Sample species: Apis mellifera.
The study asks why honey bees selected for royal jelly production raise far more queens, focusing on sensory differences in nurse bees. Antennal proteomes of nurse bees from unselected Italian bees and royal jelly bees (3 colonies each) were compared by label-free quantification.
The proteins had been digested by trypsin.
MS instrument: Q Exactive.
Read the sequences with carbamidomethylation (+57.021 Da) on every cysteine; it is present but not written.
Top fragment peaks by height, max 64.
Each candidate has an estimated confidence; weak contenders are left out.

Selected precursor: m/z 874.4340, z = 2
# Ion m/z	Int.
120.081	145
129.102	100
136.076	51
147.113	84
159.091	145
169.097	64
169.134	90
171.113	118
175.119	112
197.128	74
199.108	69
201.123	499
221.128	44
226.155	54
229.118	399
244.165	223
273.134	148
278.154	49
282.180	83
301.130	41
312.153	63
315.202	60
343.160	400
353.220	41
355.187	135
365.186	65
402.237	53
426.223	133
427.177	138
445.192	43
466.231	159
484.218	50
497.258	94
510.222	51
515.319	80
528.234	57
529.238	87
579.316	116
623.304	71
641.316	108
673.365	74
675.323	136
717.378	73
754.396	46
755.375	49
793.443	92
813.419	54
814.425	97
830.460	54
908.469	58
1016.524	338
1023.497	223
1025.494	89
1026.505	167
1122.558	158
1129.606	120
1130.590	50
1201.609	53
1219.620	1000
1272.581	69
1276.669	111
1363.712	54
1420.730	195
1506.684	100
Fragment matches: y1 (147.11) | y2 (278.15) | y3 (365.19) | y4 (466.23) | y5 (579.32) | y7 (793.44) | y8 (908.47) | y9 (1023.50) | y10 (1122.56) | y11 (1219.62) | b2 (229.12) | b3 (343.16) | b4 (529.24) | y1-18 (129.10) | y11-18 (1201.61) | a2 (201.12) | internal PV-28 (169.13) | internal PV (197.13) | internal NW-28 (273.13) | internal NW (301.13) | internal PVD (312.15) | internal DDTL (445.19) | internal PVDDTL (641.32) | Imm-W (159.09)
Possible identities:
1. DLNWPVDDTLLTSMK (prob. 99%)
Modified residues: none
Formula: C77H122N18O26S
Theoretical neutral mass: 1746.8498 Da
Bond coverage: 12 of 14
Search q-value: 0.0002
Source protein: 26S proteasome non-ATPase regulatory subunit 6 (552319, A0A7M7GXV2)
Protein positions: 60-74
Measured neutral mass: 1746.853 Da